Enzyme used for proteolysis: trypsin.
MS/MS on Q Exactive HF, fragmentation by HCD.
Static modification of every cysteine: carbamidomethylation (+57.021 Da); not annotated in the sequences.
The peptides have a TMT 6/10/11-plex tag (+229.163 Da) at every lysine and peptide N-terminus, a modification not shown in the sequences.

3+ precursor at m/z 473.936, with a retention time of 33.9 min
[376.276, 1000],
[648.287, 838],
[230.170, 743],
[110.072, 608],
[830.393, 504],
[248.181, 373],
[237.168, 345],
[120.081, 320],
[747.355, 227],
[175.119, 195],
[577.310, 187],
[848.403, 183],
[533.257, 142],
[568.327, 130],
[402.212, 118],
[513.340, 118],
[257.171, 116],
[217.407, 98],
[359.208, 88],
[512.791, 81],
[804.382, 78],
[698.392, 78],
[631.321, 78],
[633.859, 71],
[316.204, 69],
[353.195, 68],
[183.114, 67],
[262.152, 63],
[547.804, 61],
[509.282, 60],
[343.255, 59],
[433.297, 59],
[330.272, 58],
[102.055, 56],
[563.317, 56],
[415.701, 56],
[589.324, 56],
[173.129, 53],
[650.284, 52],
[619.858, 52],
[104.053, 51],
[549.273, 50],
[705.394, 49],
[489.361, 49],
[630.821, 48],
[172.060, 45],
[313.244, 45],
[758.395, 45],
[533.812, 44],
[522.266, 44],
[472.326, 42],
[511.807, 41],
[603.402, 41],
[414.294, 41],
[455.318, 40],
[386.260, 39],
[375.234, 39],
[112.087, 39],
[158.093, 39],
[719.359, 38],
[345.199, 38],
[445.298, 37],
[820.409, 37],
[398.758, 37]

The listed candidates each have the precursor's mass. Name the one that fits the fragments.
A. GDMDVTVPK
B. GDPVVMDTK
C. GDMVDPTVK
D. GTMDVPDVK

The answer is A, GDMDVTVPK. The b and y ion matches total 6 for A, 2 for B, 4 for C and 1 for D.

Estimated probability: 98%
What each peak is:
ion	m/z
y1	376.28
b4	648.29
intact tag	230.17
b6-18	830.39
y2^2	237.17
b5	747.36
b6	848.40
b3	533.26
immonium M	104.05
y2-18	455.32
a5	719.36
a6	820.41